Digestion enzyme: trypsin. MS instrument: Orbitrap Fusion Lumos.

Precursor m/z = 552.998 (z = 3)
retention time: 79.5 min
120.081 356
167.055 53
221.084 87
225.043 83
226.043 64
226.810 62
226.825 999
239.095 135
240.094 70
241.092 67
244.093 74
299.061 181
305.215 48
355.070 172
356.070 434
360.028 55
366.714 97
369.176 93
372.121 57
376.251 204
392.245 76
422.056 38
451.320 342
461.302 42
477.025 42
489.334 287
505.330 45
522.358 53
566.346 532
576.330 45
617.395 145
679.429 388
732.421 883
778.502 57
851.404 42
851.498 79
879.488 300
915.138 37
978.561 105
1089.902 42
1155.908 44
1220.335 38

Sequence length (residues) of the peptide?
The peptide has 9 residues.

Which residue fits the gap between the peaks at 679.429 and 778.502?
Taking the difference yields 99.073, in agreement with valine (V), residue mass 99.068.

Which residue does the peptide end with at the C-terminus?
Lysine [K].

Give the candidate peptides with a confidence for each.
[+304.2071]-ALQDFVIDK[+304.2071]
ID confidence: very high
Next best: none close

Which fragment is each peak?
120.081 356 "imm. F"
167.055 53 "n/a"
221.084 87 "n/a"
225.043 83 "n/a"
226.043 64 "n/a"
226.810 62 "n/a"
226.825 999 "n/a"
239.095 135 "n/a"
240.094 70 "n/a"
241.092 67 "n/a"
244.093 74 "int. QD"
299.061 181 "n/a"
305.215 48 "tag ion"
355.070 172 "n/a"
356.070 434 "n/a"
360.028 55 "n/a"
366.714 97 "n/a"
369.176 93 "n/a"
372.121 57 "n/a"
376.251 204 "b1"
392.245 76 "n/a"
422.056 38 "n/a"
451.320 342 "y1"
461.302 42 "n/a"
477.025 42 "n/a"
489.334 287 "b2"
505.330 45 "n/a"
522.358 53 "n/a"
566.346 532 "y2"
576.330 45 "n/a"
617.395 145 "b3"
679.429 388 "y3"
732.421 883 "b4"
778.502 57 "y4"
851.404 42 "n/a"
851.498 79 "a5"
879.488 300 "b5"
915.138 37 "n/a"
978.561 105 "b6"
1089.902 42 "n/a"
1155.908 44 "n/a"
1220.335 38 "n/a"

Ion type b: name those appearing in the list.
b1, b2, b3, b4, b5 and b6.